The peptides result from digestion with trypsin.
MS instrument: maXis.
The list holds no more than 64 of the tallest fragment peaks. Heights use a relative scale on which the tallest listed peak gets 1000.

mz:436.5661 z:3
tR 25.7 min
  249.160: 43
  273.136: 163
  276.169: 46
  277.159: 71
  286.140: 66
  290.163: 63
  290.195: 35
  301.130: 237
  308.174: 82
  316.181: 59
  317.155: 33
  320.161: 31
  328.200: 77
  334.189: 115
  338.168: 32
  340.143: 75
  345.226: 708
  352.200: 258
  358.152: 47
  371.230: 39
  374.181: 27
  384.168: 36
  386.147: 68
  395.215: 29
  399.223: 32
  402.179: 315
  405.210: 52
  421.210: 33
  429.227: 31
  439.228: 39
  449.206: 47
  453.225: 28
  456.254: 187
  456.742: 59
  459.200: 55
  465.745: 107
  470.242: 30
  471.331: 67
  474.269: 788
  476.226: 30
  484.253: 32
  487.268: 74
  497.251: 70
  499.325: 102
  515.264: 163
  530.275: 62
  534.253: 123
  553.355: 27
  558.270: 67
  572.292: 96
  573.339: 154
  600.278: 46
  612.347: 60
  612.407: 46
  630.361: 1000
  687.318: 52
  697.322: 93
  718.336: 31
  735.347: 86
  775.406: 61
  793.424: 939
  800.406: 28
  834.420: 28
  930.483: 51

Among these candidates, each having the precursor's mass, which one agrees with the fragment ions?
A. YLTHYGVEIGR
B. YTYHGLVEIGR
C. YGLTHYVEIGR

Answer: A (YLTHYGVEIGR).

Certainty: near certain, 99%
Identified fragments:
  249.160 a2
  273.136 int. HY-CO
  277.159 b2
  286.140 int. GVE
  301.130 int. HY
  320.161 int. YGV
  328.200 y3-NH3
  334.189 int. LTH-H2O
  345.226 y3
  352.200 int. LTH
  358.152 int. HYG
  384.168 int. THY-H2O
  399.223 int. GVEI
  402.179 int. THY
  449.206 int. YGVE
  456.254 y4-H2O
  456.742 y8-H2O²⁺
  459.200 int. THYG
  465.745 y8²⁺
  474.269 y4
  487.268 a4
  497.251 b4-H2O
  515.264 b4
  573.339 y5
  612.347 y6-H2O
  630.361 y6
  735.347 b6
  793.424 y7
  834.420 b7
  930.483 y8